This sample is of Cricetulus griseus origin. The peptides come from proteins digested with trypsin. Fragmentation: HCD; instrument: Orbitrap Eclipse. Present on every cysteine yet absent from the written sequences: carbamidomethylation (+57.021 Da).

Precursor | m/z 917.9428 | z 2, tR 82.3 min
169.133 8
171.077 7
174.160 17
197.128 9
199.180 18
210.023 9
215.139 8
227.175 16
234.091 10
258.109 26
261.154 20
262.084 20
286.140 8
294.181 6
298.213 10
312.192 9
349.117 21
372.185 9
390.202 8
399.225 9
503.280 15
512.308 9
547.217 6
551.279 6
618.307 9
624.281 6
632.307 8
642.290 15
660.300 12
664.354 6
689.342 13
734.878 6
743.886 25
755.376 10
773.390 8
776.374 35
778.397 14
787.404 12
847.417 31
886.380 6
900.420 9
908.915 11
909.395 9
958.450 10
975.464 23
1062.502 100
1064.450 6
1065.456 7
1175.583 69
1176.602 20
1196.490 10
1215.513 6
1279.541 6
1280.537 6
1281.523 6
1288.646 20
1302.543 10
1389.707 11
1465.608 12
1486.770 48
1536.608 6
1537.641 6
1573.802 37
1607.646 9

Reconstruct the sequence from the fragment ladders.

The precursor appears at m/z 917.9428 with charge 2+; its neutral mass is 1833.871 Da.

For the y series, read from the C-terminus and start from water plus a proton (19.018):
y2 261.154: +242.136 = possibly E + L/I, or K + N
y4 503.280: +242.126 = possibly E + L/I, or K + N
y5 618.307: +115.027 = D
y6 689.342: +71.035 = A
y7 776.374: +87.032 = S
y8 847.417: +71.043 = A
y9 975.464: +128.047 = Q
y10 1062.502: +87.038 = S
y11 1175.583: +113.081 = L/I
y13 1389.707: +214.124 = possibly L/I + T
y14 1486.770: +97.063 = P
y15 1573.802: +87.032 = S
Last y -> MH+ (whole peptide): 261.08 = possibly C(+57.02) + T, or M(+15.99) + N

Beginning at a proton (1.007), read the b ions from the N-terminus:
b2 262.084: +261.077 = possibly C(+57.02) + T, or M(+15.99) + N
b3 349.117: +87.033 = S
b5 547.217: +198.100 = possibly P + T
b6 660.300: +113.083 = L/I
b7 773.390: +113.090 = L/I

The complement of y 1389.707 lies 101.04 from b 547.217: T

Sequence with mass gaps: [261.077]SPTLLSQASAD[242.126][242.136]. L stands for leucine or isoleucine, which have the same mass.

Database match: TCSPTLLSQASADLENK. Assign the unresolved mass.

TC(+57.02) accounts for the 261.077 gap (calc. 261.078).
LE accounts for the 242.126 gap (calc. 242.127).
NK accounts for the 242.136 gap (calc. 242.138).
Its calculated mass is 1833.878 Da, and the precursor gives 1833.871.

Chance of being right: 0.99
Peak assignments: 197.128: internal TL-H2O; 199.180: internal LL-CO; 215.139: internal TL; 227.175: internal LL; 234.091: a2; 261.154: y2; 262.084: b2; 286.140: internal SPT; 294.181: internal PTL-H2O; 312.192: internal PTL; 349.117: b3; 372.185: y3-H2O; 399.225: internal SPTL; 503.280: y4; 512.308: internal PTLLS; 547.217: b5; 618.307: y5; 632.307: a6; 642.290: b6-H2O; 660.300: b6; 689.342: y6; 734.878: y14-H2O^2+; 743.886: y14^2+; 755.376: b7-H2O; 773.390: b7; 776.374: y7; 778.397: y15-H2O^2+; 787.404: y15^2+; 847.417: y8; 958.450: y9-NH3; 975.464: y9; 1062.502: y10; 1175.583: y11; 1389.707: y13; 1486.770: y14; 1573.802: y15